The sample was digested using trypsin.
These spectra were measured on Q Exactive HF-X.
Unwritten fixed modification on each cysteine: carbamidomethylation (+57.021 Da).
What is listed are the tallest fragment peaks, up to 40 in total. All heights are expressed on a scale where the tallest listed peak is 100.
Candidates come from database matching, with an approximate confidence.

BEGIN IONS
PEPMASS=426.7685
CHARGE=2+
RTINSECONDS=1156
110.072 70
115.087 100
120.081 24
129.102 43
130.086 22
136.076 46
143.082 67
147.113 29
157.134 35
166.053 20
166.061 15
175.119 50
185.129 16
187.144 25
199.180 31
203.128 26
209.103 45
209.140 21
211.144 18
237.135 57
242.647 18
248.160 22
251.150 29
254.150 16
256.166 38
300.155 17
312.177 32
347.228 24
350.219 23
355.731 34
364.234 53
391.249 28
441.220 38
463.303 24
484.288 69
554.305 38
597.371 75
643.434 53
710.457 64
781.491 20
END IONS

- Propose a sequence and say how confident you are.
  AALIHVTK
Estimated probability: 99%

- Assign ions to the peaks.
  147.113,y1+
248.160,y2+
347.228,y3+
484.288,y4+
242.647,y4++
597.371,y5+
710.457,y6+
355.731,y6++
781.491,y7+
391.249,y7++
143.082,b2+
256.166,b3+
129.102,y1-H2O+
130.086,y1-NH3+
115.087,a2+
157.134,internal-AL-CO
185.129,internal-AL
209.140,internal-HV-CO
237.135,internal-HV
251.150,internal-IH
350.219,internal-IHV
364.234,internal-LIH
463.303,internal-LIHV
110.072,H immonium